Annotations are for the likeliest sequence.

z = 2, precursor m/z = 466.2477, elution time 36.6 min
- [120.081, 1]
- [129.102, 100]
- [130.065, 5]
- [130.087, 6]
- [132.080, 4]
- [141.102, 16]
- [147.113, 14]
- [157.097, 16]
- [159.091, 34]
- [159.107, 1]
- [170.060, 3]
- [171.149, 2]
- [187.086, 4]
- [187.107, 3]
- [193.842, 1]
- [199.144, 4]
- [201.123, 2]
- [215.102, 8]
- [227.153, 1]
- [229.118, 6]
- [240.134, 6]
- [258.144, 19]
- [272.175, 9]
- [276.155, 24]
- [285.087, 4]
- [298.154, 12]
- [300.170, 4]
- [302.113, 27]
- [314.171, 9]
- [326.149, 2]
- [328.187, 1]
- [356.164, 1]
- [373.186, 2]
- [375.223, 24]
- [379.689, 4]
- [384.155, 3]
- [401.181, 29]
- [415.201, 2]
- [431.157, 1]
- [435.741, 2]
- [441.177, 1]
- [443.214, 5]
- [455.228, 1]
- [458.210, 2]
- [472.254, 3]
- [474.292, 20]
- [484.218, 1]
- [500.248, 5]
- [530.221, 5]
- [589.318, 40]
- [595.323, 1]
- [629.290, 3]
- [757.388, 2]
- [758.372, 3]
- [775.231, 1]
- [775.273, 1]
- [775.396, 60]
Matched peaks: 147.11 y(1)+ +K | 276.16 y(2)+ +E | 375.22 y(3)+ +V | 474.29 y(4)+ +V | 589.32 y(5)+ +D | 775.40 y(6)+ +W | 157.10 b(1)+ +[+43.0058]-I | 130.09 y(1)-NH3+ | 258.14 y(2)-H2O+ | 757.39 y(6)-H2O+ | 758.37 y(6)-NH3+ | 379.69 y(6)-NH3++ | 129.10 a(1)+ | 171.15 int VV-CO | 187.11 int DV-CO | 199.14 int VV | 201.12 int VE-CO | 215.10 int DV | 229.12 int VE | 302.11 int WD | 314.17 int DVV | 328.19 int VVE | 401.18 int WDV | 443.21 int DVVE | 500.25 int WDVV | 159.09 immonium W
Hits:
1. [+43.0058]-IWDVVEK - favoured

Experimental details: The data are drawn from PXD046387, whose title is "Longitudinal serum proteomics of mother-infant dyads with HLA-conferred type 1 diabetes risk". The sample was sourced from Homo sapiens. Sample conditions: material: serum; clinical group: HLA-conferred type 1 diabetes risk; time: time of delivery. Protease for the digest: trypsin. The mass spectrometer used was Q Exactive HF, with HCD as the fragmentation method.